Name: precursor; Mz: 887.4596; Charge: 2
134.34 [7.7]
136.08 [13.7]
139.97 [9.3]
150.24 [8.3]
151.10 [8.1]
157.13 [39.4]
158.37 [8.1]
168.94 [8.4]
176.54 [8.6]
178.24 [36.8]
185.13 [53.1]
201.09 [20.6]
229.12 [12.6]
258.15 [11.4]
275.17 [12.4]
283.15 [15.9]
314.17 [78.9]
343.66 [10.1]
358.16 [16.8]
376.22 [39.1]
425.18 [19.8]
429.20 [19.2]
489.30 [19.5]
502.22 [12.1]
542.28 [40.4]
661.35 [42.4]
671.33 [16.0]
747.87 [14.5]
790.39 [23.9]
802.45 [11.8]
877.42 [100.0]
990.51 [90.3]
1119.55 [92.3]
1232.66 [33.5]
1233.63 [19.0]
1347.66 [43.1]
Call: LAELDLELSEGDITQK
Reliability: confident
Mods: none; Calculated mass: 1772.9044 Da; Intensity explained: 74%; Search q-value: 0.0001
Peaks accounted for: {"877.42": "y8", "1119.55": "y10", "990.51": "y9", "314.17": "b3", "185.13": "b2", "1347.66": "y12", "661.35": "y6", "542.28": "b5", "157.13": "a2", "376.22": "y3", "790.39": "y7", "201.09": "internal AE", "489.30": "y4", "429.20": "internal AELD", "358.16": "internal ELD", "229.12": "internal LD", "275.17": "y2", "258.15": "y2-NH3"}

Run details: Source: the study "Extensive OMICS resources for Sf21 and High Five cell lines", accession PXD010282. Species listed for the study: Spodoptera frugiperda and Trichoplusia ni. Conditions of this sample: strain: High Five; material: cells; extract: tryptic peptides, high pH reversed-phase prefractionated; method: MaxQuant Andromeda peak list, HCD FTMS. Proteolytic enzyme: trypsin. Multiply charged fragments may be listed at their singly charged m/z, since the data were charge-deconvoluted.